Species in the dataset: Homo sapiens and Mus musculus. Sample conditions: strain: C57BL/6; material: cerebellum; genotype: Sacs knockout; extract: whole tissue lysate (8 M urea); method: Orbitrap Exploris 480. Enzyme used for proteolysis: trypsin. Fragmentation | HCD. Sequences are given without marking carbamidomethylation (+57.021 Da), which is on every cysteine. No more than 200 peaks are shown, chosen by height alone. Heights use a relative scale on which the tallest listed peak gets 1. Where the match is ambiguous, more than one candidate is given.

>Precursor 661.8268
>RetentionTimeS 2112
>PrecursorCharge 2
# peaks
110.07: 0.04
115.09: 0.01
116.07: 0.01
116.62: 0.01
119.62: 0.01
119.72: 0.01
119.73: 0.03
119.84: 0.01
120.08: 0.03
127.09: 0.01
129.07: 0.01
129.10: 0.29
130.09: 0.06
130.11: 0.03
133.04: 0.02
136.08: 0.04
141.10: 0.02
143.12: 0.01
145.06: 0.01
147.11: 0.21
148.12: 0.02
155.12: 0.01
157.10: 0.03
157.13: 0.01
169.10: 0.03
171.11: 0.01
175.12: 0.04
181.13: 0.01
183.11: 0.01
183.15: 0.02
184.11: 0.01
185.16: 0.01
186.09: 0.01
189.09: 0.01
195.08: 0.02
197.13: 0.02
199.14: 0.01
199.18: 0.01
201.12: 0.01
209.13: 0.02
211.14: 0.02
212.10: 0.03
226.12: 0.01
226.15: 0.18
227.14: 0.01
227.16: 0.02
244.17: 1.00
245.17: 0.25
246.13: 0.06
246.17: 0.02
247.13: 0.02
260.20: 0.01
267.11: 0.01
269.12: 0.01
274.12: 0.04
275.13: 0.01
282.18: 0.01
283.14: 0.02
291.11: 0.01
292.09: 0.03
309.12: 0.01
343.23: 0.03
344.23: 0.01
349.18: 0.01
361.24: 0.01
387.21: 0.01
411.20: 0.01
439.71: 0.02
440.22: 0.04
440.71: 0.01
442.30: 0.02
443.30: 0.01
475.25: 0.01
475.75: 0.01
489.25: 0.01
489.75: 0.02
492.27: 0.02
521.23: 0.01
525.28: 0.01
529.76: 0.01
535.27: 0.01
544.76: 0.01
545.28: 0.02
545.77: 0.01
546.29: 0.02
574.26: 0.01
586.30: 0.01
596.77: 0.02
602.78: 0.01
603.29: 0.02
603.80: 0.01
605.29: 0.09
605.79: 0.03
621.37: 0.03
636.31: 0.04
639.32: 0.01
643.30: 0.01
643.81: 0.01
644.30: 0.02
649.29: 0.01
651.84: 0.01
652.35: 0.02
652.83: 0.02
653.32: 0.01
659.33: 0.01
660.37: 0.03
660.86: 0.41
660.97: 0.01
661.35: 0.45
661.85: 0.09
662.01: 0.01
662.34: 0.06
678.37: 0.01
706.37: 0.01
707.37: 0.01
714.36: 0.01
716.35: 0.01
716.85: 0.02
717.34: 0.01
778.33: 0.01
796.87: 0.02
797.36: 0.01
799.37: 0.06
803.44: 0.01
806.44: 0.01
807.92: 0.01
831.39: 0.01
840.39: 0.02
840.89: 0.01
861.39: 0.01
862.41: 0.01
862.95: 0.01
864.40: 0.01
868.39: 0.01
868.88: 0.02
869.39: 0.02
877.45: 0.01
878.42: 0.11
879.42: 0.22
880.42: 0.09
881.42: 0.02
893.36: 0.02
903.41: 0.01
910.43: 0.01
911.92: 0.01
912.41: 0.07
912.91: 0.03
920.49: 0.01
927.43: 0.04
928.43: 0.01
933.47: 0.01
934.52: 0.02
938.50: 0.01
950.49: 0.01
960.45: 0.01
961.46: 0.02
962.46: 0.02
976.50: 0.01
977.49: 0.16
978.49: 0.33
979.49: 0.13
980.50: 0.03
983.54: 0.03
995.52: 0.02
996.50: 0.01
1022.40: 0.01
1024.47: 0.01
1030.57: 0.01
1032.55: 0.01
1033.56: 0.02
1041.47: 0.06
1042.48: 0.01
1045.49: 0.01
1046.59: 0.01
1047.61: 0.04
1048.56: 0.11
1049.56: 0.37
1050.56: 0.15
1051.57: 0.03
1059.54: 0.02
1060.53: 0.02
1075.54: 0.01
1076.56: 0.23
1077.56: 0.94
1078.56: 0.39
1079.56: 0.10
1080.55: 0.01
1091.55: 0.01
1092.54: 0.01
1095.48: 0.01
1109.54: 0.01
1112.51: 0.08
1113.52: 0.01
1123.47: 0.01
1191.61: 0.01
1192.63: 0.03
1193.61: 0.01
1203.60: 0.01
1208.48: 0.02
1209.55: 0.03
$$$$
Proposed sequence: LPANQYTWSSR (0.90)
Modified residues: none
Share of listed intensity explained: 7%
Bond coverage: 9 of 10
Precursor neutral mass: 1321.639 Da
Order not shown by the fragments: none
What each peak is: 605.29 y10^2+, 1112.51 y9, 1041.47 y8, 799.37 y6, 175.12 y1, 636.31 y5, 136.08 Y immonium, 927.43 y7, 605.79 y10^2+ isotope, 1209.55 y10, 183.15 a2, 596.77 y10-17^2+, 211.14 b2, 652.83 p-18^2+, 349.18 y3, 1113.52 y9 isotope, 653.32 p-17^2+, 928.43 y7 isotope, 535.27 y4, 1042.48 y8 isotope, 1095.48 y9-17, 282.18 b3